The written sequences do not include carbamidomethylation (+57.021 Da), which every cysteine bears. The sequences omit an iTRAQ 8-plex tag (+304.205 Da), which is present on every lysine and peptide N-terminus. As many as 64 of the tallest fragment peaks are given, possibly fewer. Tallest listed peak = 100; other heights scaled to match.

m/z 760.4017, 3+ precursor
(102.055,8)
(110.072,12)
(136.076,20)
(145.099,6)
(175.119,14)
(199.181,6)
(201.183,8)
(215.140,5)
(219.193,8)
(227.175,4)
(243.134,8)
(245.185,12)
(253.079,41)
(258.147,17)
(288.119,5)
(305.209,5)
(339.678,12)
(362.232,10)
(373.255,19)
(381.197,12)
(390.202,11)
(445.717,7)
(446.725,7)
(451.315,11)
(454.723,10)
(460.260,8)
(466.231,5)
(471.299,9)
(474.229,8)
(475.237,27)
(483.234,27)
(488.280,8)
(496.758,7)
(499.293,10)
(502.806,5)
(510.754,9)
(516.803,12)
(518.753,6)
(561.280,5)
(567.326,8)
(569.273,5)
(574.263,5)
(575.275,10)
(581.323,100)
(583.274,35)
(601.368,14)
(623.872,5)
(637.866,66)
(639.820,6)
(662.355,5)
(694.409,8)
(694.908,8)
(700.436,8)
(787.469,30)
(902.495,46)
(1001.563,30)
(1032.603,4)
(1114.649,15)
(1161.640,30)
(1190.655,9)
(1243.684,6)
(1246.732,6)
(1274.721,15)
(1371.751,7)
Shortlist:
  GH[Oxidation]YTEGAELVDSVLDVVR: tentative
Assignments:
102.055  immonium E
110.072  immonium H
136.076  immonium Y
175.119  y1
215.140  int. EL-CO
243.134  int. EL
258.147  b2++
288.119  int. TEG
339.678  b3++
362.232  b1
373.255  y3
381.197  b4-H2O++
390.202  b4++
445.717  b5-H2O++
454.723  b5++
474.229  b6-H2O++
483.234  b6++
488.280  y4
518.753  b7++
574.263  b8-H2O++
583.274  b8++
601.368  y5
639.820  b9++
700.436  y6
787.469  y7
902.495  y8
1001.563  y9
1114.649  y10
1243.684  y11
1371.751  y13

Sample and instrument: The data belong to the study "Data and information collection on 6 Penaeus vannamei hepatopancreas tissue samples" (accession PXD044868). The sample analysed here came from Penaeus vannamei. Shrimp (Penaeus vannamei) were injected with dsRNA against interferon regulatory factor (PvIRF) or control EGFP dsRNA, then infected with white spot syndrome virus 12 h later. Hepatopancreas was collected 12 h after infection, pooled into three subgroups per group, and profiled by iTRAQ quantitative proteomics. Experimental condition: material: hepatopancreas; treatment: white spot syndrome virus infection; time: 12 h post infection. Proteolysis: trypsin. Instrument: Q Exactive HF.